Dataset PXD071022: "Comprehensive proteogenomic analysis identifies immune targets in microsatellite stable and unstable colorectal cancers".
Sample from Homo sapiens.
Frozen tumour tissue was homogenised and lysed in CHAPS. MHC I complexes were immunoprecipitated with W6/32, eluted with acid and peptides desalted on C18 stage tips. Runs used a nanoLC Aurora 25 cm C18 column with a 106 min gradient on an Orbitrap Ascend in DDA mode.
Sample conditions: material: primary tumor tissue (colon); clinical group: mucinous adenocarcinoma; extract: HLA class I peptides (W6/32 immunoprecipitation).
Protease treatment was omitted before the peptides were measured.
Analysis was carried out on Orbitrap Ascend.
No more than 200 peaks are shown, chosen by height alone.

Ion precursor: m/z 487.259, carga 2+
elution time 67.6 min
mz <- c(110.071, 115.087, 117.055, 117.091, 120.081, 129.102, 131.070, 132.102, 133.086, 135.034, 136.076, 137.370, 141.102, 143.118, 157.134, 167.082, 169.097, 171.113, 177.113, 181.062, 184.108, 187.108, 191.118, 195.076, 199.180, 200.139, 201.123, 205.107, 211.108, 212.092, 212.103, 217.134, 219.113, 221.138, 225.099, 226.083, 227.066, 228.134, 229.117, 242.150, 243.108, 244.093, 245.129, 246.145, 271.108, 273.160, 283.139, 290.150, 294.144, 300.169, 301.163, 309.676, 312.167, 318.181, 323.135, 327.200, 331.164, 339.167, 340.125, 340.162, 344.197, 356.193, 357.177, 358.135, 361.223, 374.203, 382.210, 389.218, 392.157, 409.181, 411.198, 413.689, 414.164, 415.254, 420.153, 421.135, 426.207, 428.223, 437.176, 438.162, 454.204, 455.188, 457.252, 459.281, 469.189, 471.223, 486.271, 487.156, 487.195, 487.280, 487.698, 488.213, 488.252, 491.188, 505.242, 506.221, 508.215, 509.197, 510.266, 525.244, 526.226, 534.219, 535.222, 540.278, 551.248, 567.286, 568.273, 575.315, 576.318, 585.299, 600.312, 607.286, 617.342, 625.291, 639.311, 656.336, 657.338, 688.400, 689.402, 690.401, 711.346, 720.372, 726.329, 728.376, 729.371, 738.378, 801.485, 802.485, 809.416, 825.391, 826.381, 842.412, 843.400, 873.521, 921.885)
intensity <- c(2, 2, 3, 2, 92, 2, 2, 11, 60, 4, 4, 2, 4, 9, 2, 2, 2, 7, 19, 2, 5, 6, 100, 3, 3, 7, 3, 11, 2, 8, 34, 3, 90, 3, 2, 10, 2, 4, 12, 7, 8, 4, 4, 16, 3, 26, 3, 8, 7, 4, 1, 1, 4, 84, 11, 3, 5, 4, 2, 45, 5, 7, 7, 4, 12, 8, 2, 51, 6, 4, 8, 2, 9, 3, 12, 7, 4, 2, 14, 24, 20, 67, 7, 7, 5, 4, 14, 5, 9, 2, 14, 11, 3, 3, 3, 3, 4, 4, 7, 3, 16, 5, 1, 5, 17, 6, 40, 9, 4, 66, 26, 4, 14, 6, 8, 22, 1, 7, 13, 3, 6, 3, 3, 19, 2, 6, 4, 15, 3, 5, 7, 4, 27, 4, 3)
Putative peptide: FAVAPNQNL
Reliability: 99%
PTMs: none
Calculated monoisotopic mass: 972.5029 Da
Bond coverage: 6 of 8
Protein match: Collagen alpha-2(VI) chain (COL6A2, P12110)
Protein positions: 188-196
Species: Homo sapiens
Order taken from the database: F1-A2, P5-N6
Assignments:
120.08 → imm F
132.10 → y1
141.10 → internal AP-CO
143.12 → internal AV-CO
169.10 → internal AP
171.11 → internal AV
184.11 → internal PN-CO
191.12 → a2
212.10 → internal PN
219.11 → b2
228.13 → y2-H2O
229.12 → y2-NH3
242.15 → internal AVA
243.11 → internal NQ
246.15 → y2
283.14 → internal APN
300.17 → b3-H2O
318.18 → b3
340.16 → internal PNQ
356.19 → y3-H2O
357.18 → y3-NH3
361.22 → a4
374.20 → y3
382.21 → internal VAPN
389.22 → b4
411.20 → internal APNQ
454.20 → internal PNQN
471.22 → y4-NH3
568.27 → y5-NH3
585.30 → y5
600.31 → b6
639.31 → y6-NH3
656.34 → y6
657.34 → y6 isotope
711.35 → b7-NH3
728.38 → b7
738.38 → y7-NH3
809.42 → y8-NH3
825.39 → b8-NH3
842.41 → b8